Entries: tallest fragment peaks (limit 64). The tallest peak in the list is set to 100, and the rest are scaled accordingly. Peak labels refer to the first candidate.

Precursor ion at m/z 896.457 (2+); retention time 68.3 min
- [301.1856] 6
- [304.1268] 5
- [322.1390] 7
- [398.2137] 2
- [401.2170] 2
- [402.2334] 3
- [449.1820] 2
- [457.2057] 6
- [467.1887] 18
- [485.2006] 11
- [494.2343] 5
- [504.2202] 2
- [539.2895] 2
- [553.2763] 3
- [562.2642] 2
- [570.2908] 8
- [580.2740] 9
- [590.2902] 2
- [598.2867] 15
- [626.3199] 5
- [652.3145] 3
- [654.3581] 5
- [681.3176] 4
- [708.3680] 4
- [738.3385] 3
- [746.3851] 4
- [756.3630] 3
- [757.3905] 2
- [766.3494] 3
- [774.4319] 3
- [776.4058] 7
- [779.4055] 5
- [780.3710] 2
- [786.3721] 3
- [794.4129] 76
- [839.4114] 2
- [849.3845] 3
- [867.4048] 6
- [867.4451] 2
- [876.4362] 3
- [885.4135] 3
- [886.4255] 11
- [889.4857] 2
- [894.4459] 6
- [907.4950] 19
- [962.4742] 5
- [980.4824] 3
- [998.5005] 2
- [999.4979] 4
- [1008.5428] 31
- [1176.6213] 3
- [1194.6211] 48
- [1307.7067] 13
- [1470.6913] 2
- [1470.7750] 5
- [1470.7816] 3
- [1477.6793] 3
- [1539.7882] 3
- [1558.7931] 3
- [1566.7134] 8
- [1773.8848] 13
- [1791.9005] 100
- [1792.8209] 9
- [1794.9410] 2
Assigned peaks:
301.1856 → y3 +PGK
402.2334 → y4 +T
539.2895 → y5 +H
626.3199 → y6 +S
794.4129 → y8 +PA
907.4950 → y9 +L
1008.5428 → y10 +T
1194.6211 → y11 +W
1307.7067 → y12 +I
654.3581 → y12 2+
1470.7750 → y13 +Y
779.4055 → y14 2+ +S
322.1390 → b3 +SFS
485.2006 → b4 +Y
598.2867 → b5 +I
885.4135 → b7 +WT
998.5005 → b8 +L
776.4058 → y8-H2O
889.4857 → y9-H2O
1176.6213 → y11-H2O
1539.7882 → y14-H2O
304.1268 → b3-H2O
467.1887 → b4-H2O
580.2740 → b5-H2O
766.3494 → b6-H2O
867.4048 → b7-H2O
980.4824 → b8-H2O
457.2057 → a4
570.2908 → a5
1791.9005 → precursor
401.2170 → IWT internal
494.2343 → PASHT internal
Proposed peptides:
1. SFSYIWTLPASHTPGK [0.99]
PTMs: none; Calculated monoisotopic mass: 1790.8992 Da; Share of listed intensity explained: 78%; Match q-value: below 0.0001; Measured neutral mass: 1790.899 Da

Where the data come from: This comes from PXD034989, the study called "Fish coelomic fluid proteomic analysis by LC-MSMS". Digested with trypsin. Recorded on timsTOF Pro.